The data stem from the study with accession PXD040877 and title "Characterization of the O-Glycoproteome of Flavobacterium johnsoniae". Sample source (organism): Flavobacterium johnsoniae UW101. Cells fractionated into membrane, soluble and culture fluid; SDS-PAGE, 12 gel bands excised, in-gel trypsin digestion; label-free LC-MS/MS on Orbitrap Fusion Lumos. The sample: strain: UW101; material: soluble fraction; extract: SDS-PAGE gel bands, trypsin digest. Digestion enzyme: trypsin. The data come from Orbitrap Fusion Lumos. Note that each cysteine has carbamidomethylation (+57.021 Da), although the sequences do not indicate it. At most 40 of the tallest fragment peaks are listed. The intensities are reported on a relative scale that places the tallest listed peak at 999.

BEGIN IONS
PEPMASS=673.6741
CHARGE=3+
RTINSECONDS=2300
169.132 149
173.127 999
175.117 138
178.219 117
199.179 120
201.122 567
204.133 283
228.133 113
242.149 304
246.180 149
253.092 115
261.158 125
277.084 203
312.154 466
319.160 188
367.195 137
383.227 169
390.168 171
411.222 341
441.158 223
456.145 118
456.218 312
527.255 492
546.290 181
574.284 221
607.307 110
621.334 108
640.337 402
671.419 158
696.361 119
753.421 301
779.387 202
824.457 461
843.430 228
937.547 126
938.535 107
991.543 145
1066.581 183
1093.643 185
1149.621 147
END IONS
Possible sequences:
#1 SLINSSGFM(+15.99)EIAIIAHDGK, 99%
Modifications: oxidation on M9; Formula: C88H143N23O29S; Error: -6.8 ppm; Backbone bonds with an ion: 11 of 18; Protein: Methylglyoxal synthase (mgsA, A5FB35); Organism: Flavobacterium johnsoniae; Order taken from the database: S1-L2, I3-F8, G18-K19
Assigned peaks: {"204.133": "y2 +GK", "319.160": "y3 +D", "456.218": "y4 +H", "527.255": "y5 +A", "640.337": "y6 +I", "753.421": "y7 +I", "824.457": "y8 +A", "937.547": "y9 +I", "1066.581": "y10 +E", "607.307": "y11(2+) +M(+15.99)", "201.122": "b2 +SL", "1149.621": "y11-CH4SO", "411.222": "b4-NH3", "173.127": "a2", "228.133": "internal-IN", "253.092": "internal-HD", "277.084": "internal-M(+15.99)E", "390.168": "internal-M(+15.99)EI"}